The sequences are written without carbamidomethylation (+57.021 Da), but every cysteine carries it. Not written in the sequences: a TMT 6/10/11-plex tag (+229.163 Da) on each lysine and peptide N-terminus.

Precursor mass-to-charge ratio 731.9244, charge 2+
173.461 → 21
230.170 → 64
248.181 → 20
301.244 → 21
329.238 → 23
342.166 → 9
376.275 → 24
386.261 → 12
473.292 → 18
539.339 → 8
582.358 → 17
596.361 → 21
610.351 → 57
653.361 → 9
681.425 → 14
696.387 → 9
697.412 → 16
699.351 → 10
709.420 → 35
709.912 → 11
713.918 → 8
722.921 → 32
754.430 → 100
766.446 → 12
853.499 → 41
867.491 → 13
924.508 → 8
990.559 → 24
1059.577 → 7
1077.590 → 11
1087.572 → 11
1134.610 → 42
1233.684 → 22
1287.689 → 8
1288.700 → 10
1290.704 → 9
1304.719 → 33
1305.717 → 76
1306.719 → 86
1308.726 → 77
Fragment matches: {"y1": 376.28, "y2": 539.34, "y3": 596.36, "y4": 697.41, "y5": 754.43, "y6": 853.50, "y7": 990.56, "y8": 1077.59, "y9": 1134.61, "b1": 329.24, "b2": 386.26, "b3": 473.29, "b4": 610.35, "b5": 709.42, "b6": 766.45, "b7": 867.49, "b8": 924.51, "b9": 1087.57, "y8-18": 1059.58, "a1": 301.24, "a4": 582.36, "a5": 681.43, "precursor-18^2+": 722.92, "whole tag": 230.17}
First choice: VGSHVGTGYK
Posterior probability: 0.99
Molecular formula: C60[13C]8H109N15[15N]2O18; Calculated monoisotopic mass: 1461.8346 Da; Intensity explained: 60%; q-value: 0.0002; Protein match: Stabilizer of axonemal microtubules 4 (SAXO4, Q7Z5V6); Organism: Homo sapiens; Neutral mass: 1461.834 Da; Order taken from the database: none

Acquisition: Sample species: Homo sapiens. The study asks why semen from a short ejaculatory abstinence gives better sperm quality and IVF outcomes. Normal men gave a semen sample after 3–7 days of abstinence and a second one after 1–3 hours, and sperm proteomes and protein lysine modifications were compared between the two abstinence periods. Recorded for this sample: material: sperm from semen; clinical group: normal. The protease here was trypsin. Spectra were acquired by HCD fragmentation; the instrument was Orbitrap Fusion.